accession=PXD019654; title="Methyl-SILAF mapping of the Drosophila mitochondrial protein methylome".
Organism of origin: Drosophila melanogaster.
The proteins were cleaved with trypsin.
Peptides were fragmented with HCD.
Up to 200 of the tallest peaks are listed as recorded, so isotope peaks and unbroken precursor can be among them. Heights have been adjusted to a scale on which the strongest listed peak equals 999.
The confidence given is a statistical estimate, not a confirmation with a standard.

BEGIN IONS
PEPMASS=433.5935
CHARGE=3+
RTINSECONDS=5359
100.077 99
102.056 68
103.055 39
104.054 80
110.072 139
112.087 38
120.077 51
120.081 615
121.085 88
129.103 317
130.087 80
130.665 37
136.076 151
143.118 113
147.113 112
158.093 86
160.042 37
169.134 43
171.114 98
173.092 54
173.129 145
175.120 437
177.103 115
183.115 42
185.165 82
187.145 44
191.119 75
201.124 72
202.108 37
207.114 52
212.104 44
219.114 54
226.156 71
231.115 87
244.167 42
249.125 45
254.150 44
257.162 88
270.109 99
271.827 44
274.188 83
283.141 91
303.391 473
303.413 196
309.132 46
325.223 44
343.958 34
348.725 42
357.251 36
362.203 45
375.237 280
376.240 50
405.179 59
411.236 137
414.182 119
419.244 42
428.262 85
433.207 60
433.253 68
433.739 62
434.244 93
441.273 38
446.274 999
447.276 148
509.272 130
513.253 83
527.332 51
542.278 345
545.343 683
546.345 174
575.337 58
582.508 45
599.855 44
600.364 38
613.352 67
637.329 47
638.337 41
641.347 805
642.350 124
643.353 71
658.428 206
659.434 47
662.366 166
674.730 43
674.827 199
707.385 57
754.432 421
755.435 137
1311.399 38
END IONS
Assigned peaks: imm M at 104.054, imm R-17 at 112.087, internal-VA-28 at 143.118, y1-17 at 158.093, internal-VA at 171.114, internal-AT at 173.092, internal-TV-28 at 173.129, y1 at 175.120, internal-TV-18 at 183.115, internal-TV at 201.124, internal-PN at 212.104, b2 at 226.156, y2-17 at 257.162, y2 at 274.188, internal-PNA at 283.141, y3 at 375.237, y3 13C at 376.240, b4 at 411.236, internal-PNAM at 414.182, y4-18 at 428.262, y4 at 446.274, y4 13C at 447.276, internal-PNAMV at 513.253, y5-18 at 527.332, b5 at 542.278, y5 at 545.343, y5 13C at 546.345, a6 at 613.352, b6 at 641.347, b6 13C at 642.350, b6 13C2 at 643.353, y6 at 658.428, y6 13C at 659.434, b7 at 754.432, b7 13C at 755.435
Leading candidate: KPNAMVLVATVR
Certainty: confident, 99%
Other possibilities: -
Modifications: none
Elemental formula: C57H103N17O15S
Calculated monoisotopic mass: 1297.7540 Da
Share of listed intensity explained: 57%
Bonds covered: 9 of 11
Residues the ladder does not order: K1-P2, N3-A4